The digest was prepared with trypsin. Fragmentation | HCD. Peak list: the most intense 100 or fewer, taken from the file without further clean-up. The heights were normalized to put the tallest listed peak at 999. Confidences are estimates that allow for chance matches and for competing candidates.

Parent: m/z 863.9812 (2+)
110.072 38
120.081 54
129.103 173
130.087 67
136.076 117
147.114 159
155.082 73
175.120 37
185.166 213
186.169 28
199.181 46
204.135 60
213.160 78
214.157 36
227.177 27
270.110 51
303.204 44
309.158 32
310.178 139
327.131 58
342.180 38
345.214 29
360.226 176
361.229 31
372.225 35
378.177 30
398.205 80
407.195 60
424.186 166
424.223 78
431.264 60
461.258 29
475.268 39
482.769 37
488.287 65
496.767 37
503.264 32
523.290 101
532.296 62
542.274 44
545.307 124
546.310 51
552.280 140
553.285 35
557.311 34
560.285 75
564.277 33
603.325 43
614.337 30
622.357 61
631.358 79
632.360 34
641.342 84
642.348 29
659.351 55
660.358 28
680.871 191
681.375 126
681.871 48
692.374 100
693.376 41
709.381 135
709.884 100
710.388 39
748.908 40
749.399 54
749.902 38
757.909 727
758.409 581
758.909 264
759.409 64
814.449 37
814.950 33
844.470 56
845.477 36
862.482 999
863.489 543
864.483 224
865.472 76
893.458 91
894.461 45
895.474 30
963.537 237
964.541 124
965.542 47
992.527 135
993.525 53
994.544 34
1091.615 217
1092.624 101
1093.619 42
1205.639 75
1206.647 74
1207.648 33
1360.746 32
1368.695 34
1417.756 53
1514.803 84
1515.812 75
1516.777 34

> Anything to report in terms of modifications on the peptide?
No, none.

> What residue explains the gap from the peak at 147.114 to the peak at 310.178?
Here the gap is 163.064, a match for tyrosine (Y) with its residue mass of 163.063.

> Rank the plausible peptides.
VIPGPGDKPMIVVNYK
Confidence in the match: 0.99

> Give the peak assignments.
ion	m/z
y1	147.114
y2	310.178
y3	424.223
y4	523.290
y5	622.357
y8	963.537
y12	1360.746
y12++	680.871
y13	1417.756
y13++	709.381
y14	1514.803
y14++	757.909
y15++	814.449
b2	213.160
b10	992.527
b10++	496.767
y1-H2O	129.103
y1-NH3	130.087
y3-NH3	407.195
y14-H2O++	748.908
y14-NH3++	749.399
a2	185.166
PG internal	155.082
PGD internal	270.110
PGPG internal	309.158
GPGD internal	327.131
PGDK internal	398.205
PGPGD internal	424.186
PGPGDK internal	552.280
imm Y	136.076
a2 isotope	186.169
PGPGDK internal isotope	553.285
y12++ isotope	681.375
y12++ 2nd isotope	681.871
y13++ isotope	709.884
y13++ 2nd isotope	710.388
y14-NH3++ isotope	749.902
y14++ isotope	758.409
y14++ 2nd isotope	758.909
y14++ 3rd isotope	759.409
y15++ isotope	814.950
y8 isotope	964.541
y8 2nd isotope	965.542
b10 isotope	993.525
y14 isotope	1515.812

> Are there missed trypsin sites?
Missed cleavages: none.

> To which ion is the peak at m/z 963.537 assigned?
You are looking at y8 at m/z 963.537, which corresponds to the last 8 residues (PMIVVNYK), charge 1+.

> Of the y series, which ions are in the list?
y1, y2, y3, y4, y5, y8, y12, y13, y14 and y15.

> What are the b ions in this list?
b2 and b10.